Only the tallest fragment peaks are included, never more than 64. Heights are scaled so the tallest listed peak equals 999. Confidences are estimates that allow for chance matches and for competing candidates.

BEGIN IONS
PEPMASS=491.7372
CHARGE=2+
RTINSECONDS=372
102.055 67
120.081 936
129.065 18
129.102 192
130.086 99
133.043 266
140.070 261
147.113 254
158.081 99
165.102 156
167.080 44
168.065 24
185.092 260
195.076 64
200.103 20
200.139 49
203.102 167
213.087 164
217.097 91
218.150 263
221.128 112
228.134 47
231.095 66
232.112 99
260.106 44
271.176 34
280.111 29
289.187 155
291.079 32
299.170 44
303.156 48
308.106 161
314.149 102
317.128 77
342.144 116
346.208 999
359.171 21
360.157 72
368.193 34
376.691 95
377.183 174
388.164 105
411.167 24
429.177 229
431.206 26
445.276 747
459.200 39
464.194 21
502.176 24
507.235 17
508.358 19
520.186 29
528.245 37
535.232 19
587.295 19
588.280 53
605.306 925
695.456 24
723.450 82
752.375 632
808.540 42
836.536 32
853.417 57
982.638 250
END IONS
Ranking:
* ETFC(cam)VGAAK (high)
Theoretical neutral mass: 981.4590 Da; Mass error: +0.9 ppm; Explained intensity: 74%; Backbone bonds with an ion: 8 of 8; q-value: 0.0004; Measured neutral mass: 981.460 Da
Explained peaks:
346.208: y4
120.081: imm. F
605.306: y6
445.276: y5
752.375: y7
133.043: imm. C(cam)
218.150: y2
147.113: y1
129.102: y1-H2O
203.102: a2
213.087: b2-H2O
308.106: internal FC(cam)
289.187: y3
388.164: internal C(cam)VGA
232.112: internal C(cam)V-CO
130.086: y1-NH3
376.691: y7²⁺
317.128: internal C(cam)VG
360.157: b3-H2O
102.055: a1
231.095: b2
853.417: y8
588.280: y6-NH3
200.139: y2-H2O
303.156: y6²⁺
228.134: internal VGA
299.170: internal VGAA
260.106: internal C(cam)V
271.176: y3-H2O
280.111: internal FC(cam)-CO
520.186: b4-H2O
464.194: internal FC(cam)VG
200.103: internal GAA
129.065: internal GA

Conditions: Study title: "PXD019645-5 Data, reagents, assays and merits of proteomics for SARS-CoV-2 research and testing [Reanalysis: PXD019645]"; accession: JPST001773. Protease: trypsin. Acquisition instrument: Orbitrap Fusion Lumos.